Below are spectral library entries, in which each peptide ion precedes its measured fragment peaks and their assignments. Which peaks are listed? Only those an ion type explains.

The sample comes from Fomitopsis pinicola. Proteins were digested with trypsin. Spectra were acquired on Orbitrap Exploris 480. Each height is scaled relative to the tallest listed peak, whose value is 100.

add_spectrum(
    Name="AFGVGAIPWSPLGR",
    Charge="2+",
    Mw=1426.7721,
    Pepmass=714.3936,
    mz_values=[120.081, 143.118, 159.092, 171.113, 175.119, 191.118, 219.113, 228.135, 276.134, 285.155, 347.208, 375.205, 425.250, 432.224, 442.278, 475.267, 485.250, 503.262, 529.309, 598.332, 795.416, 812.440, 925.519, 996.558, 1053.579, 1209.687],
    intensity_values=[8.5, 2.6, 1.6, 2.1, 5.0, 9.4, 12.1, 4.0, 18.7, 6.4, 6.0, 2.5, 3.1, 2.3, 4.6, 6.0, 3.0, 7.9, 3.9, 3.1, 4.4, 100.0, 11.9, 7.4, 31.8, 6.5],
    label=["F immonium", "int. LG-CO", "W immonium", "int. LG", "y_1", "a_2", "b_2", "int. VGA", "b_3", "int. GVGA", "a_4", "b_4", "y_4-NH3", "b_5", "y_4", "a_6", "b_6-H2O", "b_6", "y_5", "b_7-H2O", "y_7-NH3", "y_7", "y_8", "y_9", "y_10", "y_12"]
)
Confidence: confident, 99%

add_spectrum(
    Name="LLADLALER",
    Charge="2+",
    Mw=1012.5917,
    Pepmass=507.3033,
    mz_values=[157.134, 175.119, 185.129, 199.181, 227.175, 300.156, 417.246, 488.281, 601.368, 716.394, 787.430, 900.518],
    intensity_values=[9.0, 16.3, 7.2, 71.8, 31.0, 11.2, 5.6, 14.4, 38.6, 26.3, 100.0, 17.6],
    label=["int. LA-CO", "y_1", "int. LA", "a_2", "b_2", "int. LAD", "y_3", "y_4", "y_5", "y_6", "y_7", "y_8"]
)
Confidence: confident, 99%